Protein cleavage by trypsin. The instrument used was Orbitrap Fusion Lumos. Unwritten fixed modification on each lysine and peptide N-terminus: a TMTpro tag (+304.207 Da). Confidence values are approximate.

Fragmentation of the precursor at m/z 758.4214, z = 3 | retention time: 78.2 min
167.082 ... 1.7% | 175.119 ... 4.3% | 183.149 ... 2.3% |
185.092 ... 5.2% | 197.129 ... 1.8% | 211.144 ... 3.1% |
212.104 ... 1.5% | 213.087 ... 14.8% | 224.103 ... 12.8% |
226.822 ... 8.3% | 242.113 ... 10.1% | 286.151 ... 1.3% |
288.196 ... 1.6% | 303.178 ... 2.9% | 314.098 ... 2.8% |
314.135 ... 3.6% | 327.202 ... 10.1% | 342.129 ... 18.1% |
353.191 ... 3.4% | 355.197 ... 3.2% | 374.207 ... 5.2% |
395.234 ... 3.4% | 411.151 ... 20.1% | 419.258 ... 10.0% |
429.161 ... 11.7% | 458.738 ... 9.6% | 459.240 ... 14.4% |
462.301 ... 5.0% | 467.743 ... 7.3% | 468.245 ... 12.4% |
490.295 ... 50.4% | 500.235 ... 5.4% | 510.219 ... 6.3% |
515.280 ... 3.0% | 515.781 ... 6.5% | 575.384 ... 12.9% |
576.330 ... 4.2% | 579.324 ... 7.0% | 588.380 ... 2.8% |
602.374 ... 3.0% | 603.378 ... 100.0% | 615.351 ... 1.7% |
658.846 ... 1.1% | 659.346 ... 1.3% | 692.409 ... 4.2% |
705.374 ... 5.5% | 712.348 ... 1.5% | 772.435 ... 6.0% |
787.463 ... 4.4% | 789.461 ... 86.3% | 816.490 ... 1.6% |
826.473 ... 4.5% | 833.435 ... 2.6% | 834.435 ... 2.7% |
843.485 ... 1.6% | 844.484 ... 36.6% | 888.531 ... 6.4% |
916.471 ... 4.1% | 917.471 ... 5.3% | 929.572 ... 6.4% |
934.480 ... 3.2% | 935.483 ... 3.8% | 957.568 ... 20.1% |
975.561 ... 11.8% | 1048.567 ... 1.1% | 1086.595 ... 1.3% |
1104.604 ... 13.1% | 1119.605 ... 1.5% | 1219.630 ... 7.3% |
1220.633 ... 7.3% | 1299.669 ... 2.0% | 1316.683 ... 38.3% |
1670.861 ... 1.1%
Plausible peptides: {"NAIPSGIPDESVPLYLQR": "high, 99%"}
Mods: only the fixed ones | Mass error: +1.6 ppm | Intensity explained: 77% | Backbone bonds with an ion: 15 of 17 | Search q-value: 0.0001
Explained peaks:
175.119 → y1
303.178 → y2
579.324 → y4
692.409 → y5
789.461 → y6
395.234 → y6++
888.531 → y7
975.561 → y8
1104.604 → y9
1219.630 → y10
1316.683 → y11
658.846 → y11++
1670.861 → y15
419.258 → b1
490.295 → b2
603.378 → b3
787.463 → b5
844.484 → b6
957.568 → b7
286.151 → y2-NH3
772.435 → y6-NH3
1086.595 → y9-H2O
826.473 → b6-H2O
462.301 → a2
575.384 → a3
816.490 → a6
929.572 → a7
167.082 → PS-H2O internal
183.149 → IP-CO internal
185.092 → PS internal
197.129 → VP internal
211.144 → IP internal
213.087 → PD internal
224.103 → PSG-H2O internal
242.113 → PSG internal
342.129 → PDE internal
355.197 → IPSG internal
374.207 → PLY internal
429.161 → PDES internal
615.351 → PLYLQ internal
659.346 → y11++ 13C
1220.633 → y10 13C